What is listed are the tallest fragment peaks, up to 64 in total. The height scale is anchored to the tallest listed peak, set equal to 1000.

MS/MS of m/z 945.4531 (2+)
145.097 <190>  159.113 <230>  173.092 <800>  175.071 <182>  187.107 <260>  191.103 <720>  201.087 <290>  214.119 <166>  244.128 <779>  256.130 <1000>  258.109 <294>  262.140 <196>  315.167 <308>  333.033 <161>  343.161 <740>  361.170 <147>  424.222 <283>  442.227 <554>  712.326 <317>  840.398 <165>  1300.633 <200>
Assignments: 191.103 is y2 | 262.140 is y3 | 175.071 is b2 | 361.170 is b4 | 1300.633 is b12 | 173.092 is y2-H2O | 244.128 is y3-H2O | 315.167 is y4-H2O | 256.130 is b3-H2O | 343.161 is b4-H2O | 442.227 is b5-H2O | 159.113 is SV-CO internal | 187.107 is SV internal | 201.087 is EA internal | 214.119 is AAA internal | 258.109 is GEA internal
Best hit: SSVSVEEKPVEEGEAAATA (confidence 90%)
Mods: none; Elemental formula: C78H128N20O34; Theoretical neutral mass: 1888.8902 Da; Precursor mass error: +0.8 ppm; Intensity explained: 86%; Cleavages seen: 5 of 18; Order not fixed by the main ion series: V3-S4, V5-E12, G13-A16, T18-A19

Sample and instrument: The material is from Verticillium dahliae JR2. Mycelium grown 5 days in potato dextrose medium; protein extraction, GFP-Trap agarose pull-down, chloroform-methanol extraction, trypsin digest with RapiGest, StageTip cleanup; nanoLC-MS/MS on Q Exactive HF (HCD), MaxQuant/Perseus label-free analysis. Conditions of this sample: strain: JR2; material: mycelium; medium: potato dextrose medium; time: 5 days growth; extract: GFP-Trap pull-down eluate. Peptides were produced with trypsin as the protease. Source instrument: Q Exactive HF. The software merged each recognised isotope cluster into one peak at charge 1.